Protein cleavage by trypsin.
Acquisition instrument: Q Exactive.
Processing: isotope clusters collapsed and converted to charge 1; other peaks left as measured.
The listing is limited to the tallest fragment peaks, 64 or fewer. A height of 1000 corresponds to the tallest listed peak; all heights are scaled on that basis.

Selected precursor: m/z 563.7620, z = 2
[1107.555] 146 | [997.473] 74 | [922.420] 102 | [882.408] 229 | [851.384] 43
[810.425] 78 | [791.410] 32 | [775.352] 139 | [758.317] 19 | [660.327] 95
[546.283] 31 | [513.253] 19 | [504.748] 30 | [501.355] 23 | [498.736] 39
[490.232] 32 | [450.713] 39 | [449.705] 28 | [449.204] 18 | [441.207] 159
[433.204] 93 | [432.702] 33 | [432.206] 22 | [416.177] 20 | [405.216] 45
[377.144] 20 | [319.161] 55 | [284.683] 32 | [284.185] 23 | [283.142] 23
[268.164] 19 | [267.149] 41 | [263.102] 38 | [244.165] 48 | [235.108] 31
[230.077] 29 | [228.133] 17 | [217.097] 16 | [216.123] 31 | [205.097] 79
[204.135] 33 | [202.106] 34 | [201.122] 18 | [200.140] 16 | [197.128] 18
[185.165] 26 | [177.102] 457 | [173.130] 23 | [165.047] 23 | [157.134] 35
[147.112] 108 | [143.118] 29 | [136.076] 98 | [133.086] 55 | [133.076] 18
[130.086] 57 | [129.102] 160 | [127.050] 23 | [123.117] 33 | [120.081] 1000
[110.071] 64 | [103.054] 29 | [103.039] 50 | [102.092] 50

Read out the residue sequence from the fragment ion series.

The precursor has m/z 563.7620 and charge 2+, which gives a neutral mass of 1125.509 Da.

Reading the y ions from the C-terminus, with water plus a proton (19.018) as the start:
y1 147.112: +128.094 = K
y3 319.161: +172.049 = maybe D + G; order not shown
y4 433.204: +114.043 = N
y5 546.283: +113.079 = L/I
y6 660.327: +114.044 = N
y7 775.352: +115.025 = D
y8 922.420: +147.068 = F
Delta mass, final y ion to intact peptide (MH+): 204.10 = maybe F + G; order not shown

These steps get as far as [204.10 Da]FDNLN[172.049 Da]K, leaving the gaps open. I and L are not distinguished.

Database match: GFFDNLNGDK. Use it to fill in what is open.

The gap of 204.10 is GF, calculated 204.090.
The gap of 172.049 is GD, calculated 172.048.
Total: 1125.509 Da calculated, 1125.509 Da from the precursor.

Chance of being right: 99%
Labelled peaks:
120.081  imm F
129.102  y1-H2O
130.086  y1-NH3
147.112  y1
177.102  a2
200.140  internal-NL-CO
205.097  b2
228.133  internal-NL
230.077  internal-DN
235.108  internal-FD-CO
263.102  internal-FD
319.161  y3
377.144  internal-FDN
416.177  y4-NH3
433.204  y4
546.283  y5
660.327  y6
758.317  y7-NH3
775.352  y7
922.420  y8